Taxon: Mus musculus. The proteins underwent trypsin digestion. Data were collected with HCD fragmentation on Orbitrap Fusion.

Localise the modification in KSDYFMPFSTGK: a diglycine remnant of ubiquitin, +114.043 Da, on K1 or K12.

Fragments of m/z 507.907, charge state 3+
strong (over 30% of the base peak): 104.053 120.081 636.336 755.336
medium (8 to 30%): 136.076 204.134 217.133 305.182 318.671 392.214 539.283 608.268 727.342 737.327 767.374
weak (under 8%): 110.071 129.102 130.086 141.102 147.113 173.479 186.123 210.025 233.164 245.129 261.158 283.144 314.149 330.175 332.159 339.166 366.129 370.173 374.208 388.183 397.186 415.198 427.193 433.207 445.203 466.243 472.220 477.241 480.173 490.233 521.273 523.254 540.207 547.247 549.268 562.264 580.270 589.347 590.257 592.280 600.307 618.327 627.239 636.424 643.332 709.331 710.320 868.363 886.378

Putting the modification on K1 matches b4 at 608.268, y6 at 636.336 and b5 at 755.336; putting it on K12 does not. Position of the modification: K1. Written out: K[GG]SDYFMPFSTGK.

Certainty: almost certain, 99%
Explained peaks:
ion	m/z
imm M	104.053
imm F	120.081
y1-H2O	129.102
y1-NH3	130.086
imm Y	136.076
y1	147.113
y2-H2O	186.123
y2	204.134
internal-PF-CO	217.133
internal-PF	245.129
y3	305.182
internal-PFS-H2O	314.149
y6(2+)	318.671
b2	330.175
internal-PFS	332.159
internal-SDY	366.129
y4-H2O	374.208
y4	392.214
b3-H2O	427.193
internal-PFST	433.207
b3	445.203
internal-PFSTG	490.233
y5-H2O	521.273
y5	539.283
a4	580.270
b4-H2O	590.257
b4	608.268
y6-H2O	618.327
y6	636.336
a5	727.342
b5-H2O	737.327
b5	755.336
y7	767.374
b6-H2O	868.363
b6	886.378